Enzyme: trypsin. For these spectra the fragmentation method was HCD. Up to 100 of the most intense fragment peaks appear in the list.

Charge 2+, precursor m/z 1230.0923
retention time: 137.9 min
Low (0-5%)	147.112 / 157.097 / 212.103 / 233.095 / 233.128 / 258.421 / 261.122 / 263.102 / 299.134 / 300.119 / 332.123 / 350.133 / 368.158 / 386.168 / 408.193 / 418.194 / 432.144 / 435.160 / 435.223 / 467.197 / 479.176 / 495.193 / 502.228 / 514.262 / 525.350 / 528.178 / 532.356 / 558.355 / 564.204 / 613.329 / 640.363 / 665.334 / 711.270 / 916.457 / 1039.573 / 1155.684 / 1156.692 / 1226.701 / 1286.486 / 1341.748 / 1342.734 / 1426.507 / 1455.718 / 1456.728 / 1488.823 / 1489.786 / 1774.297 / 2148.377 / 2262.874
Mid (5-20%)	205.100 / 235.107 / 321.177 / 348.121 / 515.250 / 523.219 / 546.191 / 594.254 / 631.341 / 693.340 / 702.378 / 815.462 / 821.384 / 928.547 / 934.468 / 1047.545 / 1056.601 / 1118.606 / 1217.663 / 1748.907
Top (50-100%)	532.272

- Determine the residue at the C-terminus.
  K, lysine.

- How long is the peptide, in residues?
  Residues: 22.

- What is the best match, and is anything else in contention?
  TMDFSEPYFDAVQLIAVPNSSK
Confidence in the match: 0.99

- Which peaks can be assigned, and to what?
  [(147.112, "y1"), (321.177, "y3"), (435.223, "y4"), (532.272, "y5"), (631.341, "y6"), (702.378, "y7"), (815.462, "y8"), (928.547, "y9"), (1056.601, "y10"), (1155.684, "y11"), (1226.701, "y12"), (1341.748, "y13"), (1488.823, "y14"), (1748.907, "y16"), (233.095, "b2"), (348.121, "b3"), (495.193, "b4"), (711.270, "b6"), (418.194, "y4-NH3"), (514.262, "y5-H2O"), (515.250, "y5-NH3"), (613.329, "y6-H2O"), (1039.573, "y10-NH3"), (1047.545, "y19-H2O^2"), (564.204, "b5-H2O"), (1286.486, "b11-H2O"), (205.100, "a2"), (467.197, "a4"), (212.103, "int(PN)"), (233.128, "int(PY-CO)"), (235.107, "int(FS)"), (261.122, "int(PY)"), (263.102, "int(DF)"), (299.134, "int(PNS)"), (332.123, "int(DFS-H2O)"), (350.133, "int(DFS)"), (386.168, "int(PNSS)"), (408.193, "int(PYF)"), (479.176, "int(DFSE)"), (523.219, "int(PYFD)"), (594.254, "int(PYFDA)"), (1156.692, "y11 13C")]

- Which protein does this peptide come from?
  Glutamine transport system substrate-binding protein (glnH, Q6MPM3, Bdellovibrio bacteriovorus), residues 113 to 134.

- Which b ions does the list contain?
  b2, b3, b4 and b6.